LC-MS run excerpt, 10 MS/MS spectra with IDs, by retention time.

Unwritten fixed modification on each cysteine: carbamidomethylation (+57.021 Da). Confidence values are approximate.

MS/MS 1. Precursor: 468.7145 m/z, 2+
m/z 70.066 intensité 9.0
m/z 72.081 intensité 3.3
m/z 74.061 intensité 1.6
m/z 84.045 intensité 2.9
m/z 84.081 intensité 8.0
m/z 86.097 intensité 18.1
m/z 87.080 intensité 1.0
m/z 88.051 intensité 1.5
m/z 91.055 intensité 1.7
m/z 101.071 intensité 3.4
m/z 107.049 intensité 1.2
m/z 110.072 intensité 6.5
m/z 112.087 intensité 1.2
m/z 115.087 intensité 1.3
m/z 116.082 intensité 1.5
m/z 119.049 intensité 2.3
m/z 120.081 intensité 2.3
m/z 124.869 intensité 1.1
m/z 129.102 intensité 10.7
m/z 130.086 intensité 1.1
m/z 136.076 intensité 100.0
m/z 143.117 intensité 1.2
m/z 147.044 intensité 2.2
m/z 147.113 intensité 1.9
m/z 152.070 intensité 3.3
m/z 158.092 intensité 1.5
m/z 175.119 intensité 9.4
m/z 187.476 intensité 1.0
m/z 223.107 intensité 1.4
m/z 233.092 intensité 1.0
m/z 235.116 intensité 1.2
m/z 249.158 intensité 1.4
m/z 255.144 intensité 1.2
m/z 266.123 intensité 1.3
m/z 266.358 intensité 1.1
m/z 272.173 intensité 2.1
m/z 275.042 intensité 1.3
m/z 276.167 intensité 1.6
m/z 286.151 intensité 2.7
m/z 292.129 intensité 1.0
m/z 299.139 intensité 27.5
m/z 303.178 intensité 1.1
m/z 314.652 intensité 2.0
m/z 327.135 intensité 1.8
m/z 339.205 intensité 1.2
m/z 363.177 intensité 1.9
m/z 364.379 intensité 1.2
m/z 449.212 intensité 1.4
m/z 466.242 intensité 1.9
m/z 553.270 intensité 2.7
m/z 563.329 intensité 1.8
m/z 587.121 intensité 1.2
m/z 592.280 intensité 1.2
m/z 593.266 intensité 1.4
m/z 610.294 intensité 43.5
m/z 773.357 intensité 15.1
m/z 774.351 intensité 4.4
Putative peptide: YYGSYQR (confidence 99%)
Fragment annotation: 84.045 immonium Q-NH3; 101.071 immonium Q; 112.087 immonium R-NH3; 136.076 immonium Y; 158.092 y1-NH3; 175.119 y1; 286.151 y2-NH3; 292.129 YQ internal; 299.139 a2; 303.178 y2; 327.135 b2; 449.212 y3-NH3; 466.242 y3; 553.270 y4; 592.280 y5-H2O; 593.266 y5-NH3; 610.294 y5; 773.357 y6

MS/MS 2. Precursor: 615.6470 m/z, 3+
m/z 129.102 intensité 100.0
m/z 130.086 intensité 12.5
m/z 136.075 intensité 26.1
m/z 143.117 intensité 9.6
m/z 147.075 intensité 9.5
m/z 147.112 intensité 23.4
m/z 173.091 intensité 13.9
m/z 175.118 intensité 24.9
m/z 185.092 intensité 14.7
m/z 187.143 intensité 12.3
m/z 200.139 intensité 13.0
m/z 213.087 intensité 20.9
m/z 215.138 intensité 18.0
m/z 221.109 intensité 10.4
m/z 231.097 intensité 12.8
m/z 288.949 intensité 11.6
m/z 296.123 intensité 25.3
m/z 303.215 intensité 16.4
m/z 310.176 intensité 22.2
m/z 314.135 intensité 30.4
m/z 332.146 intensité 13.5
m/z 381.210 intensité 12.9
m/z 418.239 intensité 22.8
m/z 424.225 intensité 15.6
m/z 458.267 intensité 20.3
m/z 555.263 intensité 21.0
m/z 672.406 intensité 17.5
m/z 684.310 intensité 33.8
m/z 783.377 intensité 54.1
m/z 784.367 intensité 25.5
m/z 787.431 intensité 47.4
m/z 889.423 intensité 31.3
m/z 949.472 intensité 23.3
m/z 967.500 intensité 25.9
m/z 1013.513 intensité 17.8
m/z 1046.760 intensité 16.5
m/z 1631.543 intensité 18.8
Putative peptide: KTYGNKGEAIVEMNYK (confidence 99%)
Fragment annotation: 129.102 y1-H2O; 130.086 y1-NH3; 136.075 immonium Y; 147.112 y1; 310.176 y2; 424.225 y3; 555.263 y4; 684.310 y5; 783.377 y6; 949.472 b9; 967.500 y8

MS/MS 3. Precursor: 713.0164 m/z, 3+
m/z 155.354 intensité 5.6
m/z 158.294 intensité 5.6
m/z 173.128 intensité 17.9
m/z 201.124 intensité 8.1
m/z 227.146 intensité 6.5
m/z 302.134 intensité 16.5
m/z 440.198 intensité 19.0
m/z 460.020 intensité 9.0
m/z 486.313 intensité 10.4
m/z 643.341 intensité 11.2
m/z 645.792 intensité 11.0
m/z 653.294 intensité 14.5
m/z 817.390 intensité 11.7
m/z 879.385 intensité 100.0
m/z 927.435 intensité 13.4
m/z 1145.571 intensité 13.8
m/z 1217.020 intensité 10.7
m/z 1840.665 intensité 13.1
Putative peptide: SLETKEEINTIPEGTTSCK (confidence 90%)
Fragment annotation: 173.128 a2; 201.124 b2; 440.198 y8^2; 653.294 y6; 817.390 b7; 879.385 y8; 1145.571 b10

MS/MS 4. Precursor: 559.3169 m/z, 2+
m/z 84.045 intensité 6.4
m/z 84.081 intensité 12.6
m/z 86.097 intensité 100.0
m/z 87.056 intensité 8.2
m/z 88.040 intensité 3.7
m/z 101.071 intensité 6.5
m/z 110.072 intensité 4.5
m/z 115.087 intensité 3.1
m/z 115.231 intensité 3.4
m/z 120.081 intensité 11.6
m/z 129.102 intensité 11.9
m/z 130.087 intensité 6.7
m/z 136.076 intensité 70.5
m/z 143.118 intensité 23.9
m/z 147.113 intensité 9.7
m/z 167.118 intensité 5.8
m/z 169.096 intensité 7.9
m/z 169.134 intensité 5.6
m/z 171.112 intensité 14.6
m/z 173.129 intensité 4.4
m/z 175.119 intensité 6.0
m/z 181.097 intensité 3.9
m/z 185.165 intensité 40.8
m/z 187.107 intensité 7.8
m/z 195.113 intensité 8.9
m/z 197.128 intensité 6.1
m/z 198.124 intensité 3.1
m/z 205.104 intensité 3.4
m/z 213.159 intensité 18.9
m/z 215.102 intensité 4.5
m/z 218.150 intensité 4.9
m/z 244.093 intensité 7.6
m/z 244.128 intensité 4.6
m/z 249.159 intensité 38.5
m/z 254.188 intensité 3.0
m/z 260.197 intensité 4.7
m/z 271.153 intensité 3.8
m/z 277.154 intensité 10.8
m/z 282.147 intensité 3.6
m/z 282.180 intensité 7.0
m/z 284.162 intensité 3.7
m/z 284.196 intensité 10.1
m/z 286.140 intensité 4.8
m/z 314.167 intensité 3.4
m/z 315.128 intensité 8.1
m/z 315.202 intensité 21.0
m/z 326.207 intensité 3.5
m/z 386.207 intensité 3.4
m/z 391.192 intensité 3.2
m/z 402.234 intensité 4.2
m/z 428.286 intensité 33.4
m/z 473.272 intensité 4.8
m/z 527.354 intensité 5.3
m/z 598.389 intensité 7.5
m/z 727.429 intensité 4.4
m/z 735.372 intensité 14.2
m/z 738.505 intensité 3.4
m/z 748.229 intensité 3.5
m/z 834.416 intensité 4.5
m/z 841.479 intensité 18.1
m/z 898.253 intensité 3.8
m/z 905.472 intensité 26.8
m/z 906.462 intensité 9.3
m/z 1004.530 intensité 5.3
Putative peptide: YLNEAVPALK (confidence 99%)
Fragment annotation: 84.045 immonium E-H2O; 84.081 immonium K-NH3; 86.097 immonium L/I; 87.056 immonium N; 129.102 y1-H2O; 130.087 y1-NH3; 136.076 immonium Y; 143.118 AV-CO internal; 147.113 y1; 169.096 PA internal; 169.134 VP-CO internal; 171.112 AV internal; 197.128 VP internal; 244.093 NE internal; 249.159 a2; 260.197 y2; 277.154 b2; 282.180 PAL internal; 315.128 NEA internal; 391.192 b3; 428.286 y4; 527.354 y5; 598.389 y6; 727.429 y7; 841.479 y8

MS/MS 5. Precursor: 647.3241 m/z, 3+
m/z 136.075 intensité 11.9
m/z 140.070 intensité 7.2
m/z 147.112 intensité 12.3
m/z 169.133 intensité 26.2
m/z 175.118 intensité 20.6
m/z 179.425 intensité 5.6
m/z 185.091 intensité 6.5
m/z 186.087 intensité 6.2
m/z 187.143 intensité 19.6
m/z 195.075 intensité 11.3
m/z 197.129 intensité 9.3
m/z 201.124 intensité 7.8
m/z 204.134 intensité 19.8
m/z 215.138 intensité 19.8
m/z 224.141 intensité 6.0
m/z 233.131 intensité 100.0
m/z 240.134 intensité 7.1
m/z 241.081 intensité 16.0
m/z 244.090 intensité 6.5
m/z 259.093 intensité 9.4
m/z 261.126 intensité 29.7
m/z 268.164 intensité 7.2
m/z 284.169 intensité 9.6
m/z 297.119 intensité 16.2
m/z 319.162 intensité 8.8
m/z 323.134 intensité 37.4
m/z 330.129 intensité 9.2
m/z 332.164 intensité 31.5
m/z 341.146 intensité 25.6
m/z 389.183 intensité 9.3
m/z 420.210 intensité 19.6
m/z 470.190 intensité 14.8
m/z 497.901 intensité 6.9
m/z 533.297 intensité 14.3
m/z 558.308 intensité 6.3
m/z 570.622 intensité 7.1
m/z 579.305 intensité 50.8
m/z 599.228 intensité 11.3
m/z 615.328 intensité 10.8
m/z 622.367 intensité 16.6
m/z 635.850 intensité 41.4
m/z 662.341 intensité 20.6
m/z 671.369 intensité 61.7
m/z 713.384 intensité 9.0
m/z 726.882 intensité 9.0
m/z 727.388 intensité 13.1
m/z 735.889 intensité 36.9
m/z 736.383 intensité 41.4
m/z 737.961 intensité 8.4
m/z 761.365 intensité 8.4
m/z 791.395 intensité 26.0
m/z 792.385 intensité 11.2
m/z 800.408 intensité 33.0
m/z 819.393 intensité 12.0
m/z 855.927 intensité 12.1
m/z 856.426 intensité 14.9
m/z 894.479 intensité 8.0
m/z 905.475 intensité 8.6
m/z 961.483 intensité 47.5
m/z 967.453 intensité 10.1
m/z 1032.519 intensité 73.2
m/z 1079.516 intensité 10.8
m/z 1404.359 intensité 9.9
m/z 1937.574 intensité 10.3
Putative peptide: (-17.03)-QTQEEAISRYEGYVKR (confidence 90%)
Fragment annotation: 136.075 immonium Y; 175.118 y1; 185.091 a2; 195.075 b2-H2O; 323.134 b3-H2O; 330.129 EEA internal; 341.146 b3; 470.190 b4; 579.305 y9^2; 599.228 b5; 622.367 y5; 635.850 y10^2; 671.369 y11^2; 726.882 y12-H2O^2; 727.388 y12-H2O^2 M+1; 735.889 y12^2; 791.395 y13-H2O^2; 800.408 y13^2; 855.927 y14-NH3^2; 856.426 y14-NH3^2 M+1

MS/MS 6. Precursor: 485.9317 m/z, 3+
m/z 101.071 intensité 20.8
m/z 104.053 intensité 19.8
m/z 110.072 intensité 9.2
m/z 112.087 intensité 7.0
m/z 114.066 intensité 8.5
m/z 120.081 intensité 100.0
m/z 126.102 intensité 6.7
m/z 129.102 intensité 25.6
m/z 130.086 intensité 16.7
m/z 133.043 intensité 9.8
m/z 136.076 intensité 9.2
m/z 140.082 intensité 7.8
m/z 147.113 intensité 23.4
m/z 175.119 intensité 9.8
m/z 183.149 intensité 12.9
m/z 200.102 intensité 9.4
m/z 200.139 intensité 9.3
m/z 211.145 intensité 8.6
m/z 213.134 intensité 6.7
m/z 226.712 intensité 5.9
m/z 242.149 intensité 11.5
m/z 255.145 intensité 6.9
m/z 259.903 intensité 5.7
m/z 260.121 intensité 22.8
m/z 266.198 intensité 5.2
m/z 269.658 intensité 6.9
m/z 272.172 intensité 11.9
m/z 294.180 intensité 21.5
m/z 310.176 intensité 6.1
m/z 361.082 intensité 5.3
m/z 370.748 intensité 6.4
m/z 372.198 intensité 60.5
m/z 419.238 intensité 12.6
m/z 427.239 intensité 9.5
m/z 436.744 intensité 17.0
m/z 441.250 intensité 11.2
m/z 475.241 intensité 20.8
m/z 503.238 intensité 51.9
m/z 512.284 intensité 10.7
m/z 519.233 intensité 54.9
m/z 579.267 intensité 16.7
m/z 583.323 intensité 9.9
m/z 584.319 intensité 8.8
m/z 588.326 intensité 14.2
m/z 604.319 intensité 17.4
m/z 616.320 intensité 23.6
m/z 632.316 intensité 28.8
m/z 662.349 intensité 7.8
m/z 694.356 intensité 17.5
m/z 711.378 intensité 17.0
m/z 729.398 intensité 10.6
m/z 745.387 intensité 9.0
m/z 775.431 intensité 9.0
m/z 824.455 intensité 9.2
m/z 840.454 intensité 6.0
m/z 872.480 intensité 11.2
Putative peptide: RTNM(+15.99)ILQAAFFK (confidence 99%)
Fragment annotation: 101.071 immonium Q; 104.053 immonium M; 112.087 immonium R-NH3; 120.081 immonium F; 129.102 y1-H2O; 130.086 y1-NH3; 147.113 y1; 200.102 QA internal; 242.149 LQ internal; 260.121 b4^2; 294.180 y2; 372.198 b3; 441.250 y3; 512.284 y4; 519.233 b4; 583.323 y5; 604.319 a5; 632.316 b5; 694.356 y6-NH3; 711.378 y6

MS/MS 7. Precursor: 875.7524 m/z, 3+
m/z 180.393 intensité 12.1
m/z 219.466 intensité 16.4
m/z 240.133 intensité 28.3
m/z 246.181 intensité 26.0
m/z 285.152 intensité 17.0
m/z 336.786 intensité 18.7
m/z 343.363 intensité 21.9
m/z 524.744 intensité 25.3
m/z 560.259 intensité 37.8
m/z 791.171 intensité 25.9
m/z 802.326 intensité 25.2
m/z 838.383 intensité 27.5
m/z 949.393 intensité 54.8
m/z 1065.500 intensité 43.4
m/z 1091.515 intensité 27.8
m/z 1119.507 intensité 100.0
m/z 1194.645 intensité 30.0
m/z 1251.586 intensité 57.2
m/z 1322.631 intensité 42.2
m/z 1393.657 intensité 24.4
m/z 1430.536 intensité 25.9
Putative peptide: AQDRESDFVALAADADAQYDQVVK (confidence 90%)
Fragment annotation: 246.181 y2; 524.744 b9^2; 560.259 b10^2; 802.326 b7; 838.383 b16^2; 949.393 b8; 1065.500 y9; 1091.515 a10; 1119.507 b10; 1251.586 y11; 1322.631 y12; 1393.657 y13

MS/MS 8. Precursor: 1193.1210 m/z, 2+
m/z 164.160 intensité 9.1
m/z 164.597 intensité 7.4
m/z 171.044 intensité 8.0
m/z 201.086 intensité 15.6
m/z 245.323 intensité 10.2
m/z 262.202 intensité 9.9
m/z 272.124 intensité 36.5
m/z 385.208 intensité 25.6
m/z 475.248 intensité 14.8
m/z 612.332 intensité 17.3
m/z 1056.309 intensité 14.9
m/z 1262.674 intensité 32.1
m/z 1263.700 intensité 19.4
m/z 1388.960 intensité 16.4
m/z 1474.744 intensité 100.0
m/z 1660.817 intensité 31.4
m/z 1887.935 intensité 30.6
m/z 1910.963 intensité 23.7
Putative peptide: AEALINIADPDFREELIAGAEK (confidence 90%)
Fragment annotation: 201.086 b2; 272.124 b3; 385.208 b4; 475.248 y5; 612.332 b6; 1262.674 y11; 1474.744 y13; 1660.817 y15; 1887.935 y17; 1910.963 b17

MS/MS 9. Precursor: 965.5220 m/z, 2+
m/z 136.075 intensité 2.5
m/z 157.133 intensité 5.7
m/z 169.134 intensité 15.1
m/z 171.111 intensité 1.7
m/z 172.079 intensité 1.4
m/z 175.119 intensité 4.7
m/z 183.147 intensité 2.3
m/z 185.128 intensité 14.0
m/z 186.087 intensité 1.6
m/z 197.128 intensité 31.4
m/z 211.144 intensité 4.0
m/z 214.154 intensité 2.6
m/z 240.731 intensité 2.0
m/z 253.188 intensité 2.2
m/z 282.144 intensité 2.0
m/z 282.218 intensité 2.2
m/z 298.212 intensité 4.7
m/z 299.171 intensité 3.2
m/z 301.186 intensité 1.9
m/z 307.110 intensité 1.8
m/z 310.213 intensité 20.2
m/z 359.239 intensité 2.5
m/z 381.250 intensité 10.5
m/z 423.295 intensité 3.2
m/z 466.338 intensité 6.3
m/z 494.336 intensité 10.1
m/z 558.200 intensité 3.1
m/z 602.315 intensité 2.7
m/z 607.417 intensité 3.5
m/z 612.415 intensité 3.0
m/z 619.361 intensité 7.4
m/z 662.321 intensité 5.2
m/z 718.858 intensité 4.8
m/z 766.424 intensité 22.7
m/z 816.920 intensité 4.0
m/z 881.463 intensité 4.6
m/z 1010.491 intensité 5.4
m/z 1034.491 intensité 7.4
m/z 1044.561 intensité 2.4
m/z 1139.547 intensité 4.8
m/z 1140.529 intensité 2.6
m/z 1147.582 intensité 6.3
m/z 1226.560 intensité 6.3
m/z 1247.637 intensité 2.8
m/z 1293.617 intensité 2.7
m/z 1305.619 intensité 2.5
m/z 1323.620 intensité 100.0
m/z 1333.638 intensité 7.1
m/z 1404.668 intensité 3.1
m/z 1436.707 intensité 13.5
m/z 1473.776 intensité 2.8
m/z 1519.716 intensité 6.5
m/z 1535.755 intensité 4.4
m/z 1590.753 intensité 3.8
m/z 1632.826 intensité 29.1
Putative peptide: ALLPVLPSEEDFPYAIR (confidence 99%)
Fragment annotation: 136.075 immonium Y; 157.133 a2; 169.134 PV-CO internal; 175.119 y1; 183.147 LP-CO internal; 185.128 b2; 197.128 PV internal; 211.144 LP internal; 298.212 b3; 310.213 LPV internal; 359.239 y3; 423.295 LLPV internal; 466.338 a5; 494.336 b5; 558.200 PSEED internal; 607.417 b6; 619.361 y5; 662.321 y11^2; 718.858 y12^2; 766.424 y6; 816.920 y14^2; 881.463 y7; 1010.491 y8; 1139.547 y9; 1226.560 y10; 1305.619 y11-H2O; 1323.620 y11; 1436.707 y12; 1535.755 y13; 1632.826 y14

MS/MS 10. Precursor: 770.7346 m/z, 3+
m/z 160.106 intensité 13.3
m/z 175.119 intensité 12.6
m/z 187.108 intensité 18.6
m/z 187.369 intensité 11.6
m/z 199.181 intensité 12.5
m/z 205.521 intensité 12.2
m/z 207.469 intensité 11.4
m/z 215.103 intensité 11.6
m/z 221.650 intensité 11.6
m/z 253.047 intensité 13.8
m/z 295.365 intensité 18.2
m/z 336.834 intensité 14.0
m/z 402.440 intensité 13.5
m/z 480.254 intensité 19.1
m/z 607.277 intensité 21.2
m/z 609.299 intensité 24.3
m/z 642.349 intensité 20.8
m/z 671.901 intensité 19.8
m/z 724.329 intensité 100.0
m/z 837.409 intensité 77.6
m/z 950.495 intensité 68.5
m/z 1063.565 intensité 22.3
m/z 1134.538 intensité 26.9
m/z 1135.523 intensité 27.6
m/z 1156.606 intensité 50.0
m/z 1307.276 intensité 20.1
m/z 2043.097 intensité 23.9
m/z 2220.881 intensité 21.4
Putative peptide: DVDYIVKDGEIIIIDEFTGR (confidence 90%)
Fragment annotation: 175.119 y1; 187.108 a2; 215.103 b2; 480.254 y4; 609.299 y5; 724.329 y6; 837.409 y7; 950.495 y8; 1063.565 y9; 1134.538 b10

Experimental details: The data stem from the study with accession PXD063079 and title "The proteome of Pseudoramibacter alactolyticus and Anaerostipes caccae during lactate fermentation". Organisms in this study: Anaerostipes caccae and Pseudoramibacter alactolyticus. Recorded for this sample: material: cells; time: mid-exponential phase. Digest: trypsin. The measurements used Q Exactive as the mass spectrometer and HCD for fragmentation.